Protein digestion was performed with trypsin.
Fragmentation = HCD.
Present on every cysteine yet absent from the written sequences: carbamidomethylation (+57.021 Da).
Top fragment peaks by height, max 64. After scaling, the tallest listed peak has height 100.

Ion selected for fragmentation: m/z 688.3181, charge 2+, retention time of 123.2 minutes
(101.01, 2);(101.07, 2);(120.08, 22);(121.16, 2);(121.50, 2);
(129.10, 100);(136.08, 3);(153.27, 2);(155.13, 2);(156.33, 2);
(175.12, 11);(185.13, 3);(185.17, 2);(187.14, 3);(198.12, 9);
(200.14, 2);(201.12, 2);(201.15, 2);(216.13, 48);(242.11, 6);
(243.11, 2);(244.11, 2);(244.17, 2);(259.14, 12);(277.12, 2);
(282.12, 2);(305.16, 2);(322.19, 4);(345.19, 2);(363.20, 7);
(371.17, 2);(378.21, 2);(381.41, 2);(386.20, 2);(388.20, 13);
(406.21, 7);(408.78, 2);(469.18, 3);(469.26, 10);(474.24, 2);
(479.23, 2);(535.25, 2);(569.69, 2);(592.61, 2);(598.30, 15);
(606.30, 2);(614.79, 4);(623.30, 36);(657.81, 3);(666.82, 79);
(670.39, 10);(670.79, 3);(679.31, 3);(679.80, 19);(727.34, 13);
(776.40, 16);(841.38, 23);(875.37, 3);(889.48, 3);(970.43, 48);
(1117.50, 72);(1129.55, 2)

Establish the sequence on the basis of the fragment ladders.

At charge 2+, a precursor m/z of 688.3181 gives a neutral mass of 1374.622 Da.

y ladder as read from the C-terminus, with water plus a proton (19.018) as the base:
y1 175.12: +156.10 = R
y2 322.19: +147.07 = F
y3 469.26: +147.07 = F
y4 598.30: +129.04 = E
y5 727.34: +129.04 = E
y6 841.38: +114.04 = N
y7 970.43: +129.05 = E
y8 1117.50: +147.07 = F
Final y -> MH+: 258.13 = a gap, left open

b series, N-terminal end first, starting from the mass of a proton (1.007):
b 259.14: +258.13 = a gap, left open
b 406.21: +147.07 = F
b 535.25: +129.04 = E

These singly charged ions give only part of the sequence: [258.13]FENEEFFR.

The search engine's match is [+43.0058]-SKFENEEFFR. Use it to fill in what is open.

[+43.0058]-SK weighs 258.133, for the gap of 258.13.
Whole peptide: calculated 1374.620 Da, measured 1374.622.

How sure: 0.99
Peak identities: y8 at 1117.50, y7 at 970.43, y9²⁺ at 623.30, y6 at 841.38, imm F at 120.08, prec-NH3²⁺ at 679.80, y4 at 598.30, y5 at 727.34, b3-H2O at 388.20, b2 at 259.14, y1 at 175.12, y3 at 469.26, b3 at 406.21, b2-NH3 at 242.11, y2 at 322.19, y9-NH3²⁺ at 614.79, prec-H2O²⁺ at 679.31, a3 at 378.21, internal FE at 277.12, b4 at 535.25, y2-NH3 at 305.16